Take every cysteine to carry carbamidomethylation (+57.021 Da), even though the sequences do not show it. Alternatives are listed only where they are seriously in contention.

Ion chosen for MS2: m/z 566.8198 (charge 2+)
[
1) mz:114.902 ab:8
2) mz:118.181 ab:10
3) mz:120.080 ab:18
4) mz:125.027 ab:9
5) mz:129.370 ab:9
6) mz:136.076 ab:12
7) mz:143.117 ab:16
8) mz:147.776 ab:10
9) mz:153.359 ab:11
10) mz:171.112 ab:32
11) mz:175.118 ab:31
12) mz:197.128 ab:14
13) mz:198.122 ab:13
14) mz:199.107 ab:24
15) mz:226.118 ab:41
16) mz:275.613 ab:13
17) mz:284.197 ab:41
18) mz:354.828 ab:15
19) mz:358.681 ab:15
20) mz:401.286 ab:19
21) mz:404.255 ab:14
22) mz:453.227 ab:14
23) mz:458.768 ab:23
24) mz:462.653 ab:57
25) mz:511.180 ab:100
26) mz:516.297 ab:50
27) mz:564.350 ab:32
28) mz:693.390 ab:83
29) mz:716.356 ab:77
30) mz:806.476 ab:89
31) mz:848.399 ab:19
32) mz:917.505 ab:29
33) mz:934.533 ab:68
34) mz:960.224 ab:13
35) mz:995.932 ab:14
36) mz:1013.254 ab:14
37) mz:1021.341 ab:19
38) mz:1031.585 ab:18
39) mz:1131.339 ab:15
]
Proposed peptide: TPQIEYLIR (confidence 99%)
Molecular formula: C52H85N13O15; Mass error: -3.3 ppm; Species: Flavobacterium johnsoniae; Stretches of unproven order: none
Explained peaks: 175.118 = y1 | 401.286 = y3 | 564.350 = y4 | 693.390 = y5 | 806.476 = y6 | 934.533 = y7 | 1031.585 = y8 | 516.297 = y8 2+ | 199.107 = b2 | 917.505 = y7-NH3 | 458.768 = y7-H2O 2+ | 171.112 = a2 | 198.122 = PQ-CO internal | 226.118 = PQ internal | 136.076 = immonium Y

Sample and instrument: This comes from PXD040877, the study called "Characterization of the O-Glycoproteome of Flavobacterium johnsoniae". Species sampled: Flavobacterium johnsoniae UW101. Recorded for this sample: strain: UW101; extract: SDS-PAGE gel bands, trypsin digest. The protein sample was treated with trypsin for digestion. Measurements were performed with Orbitrap Fusion Lumos as the instrument.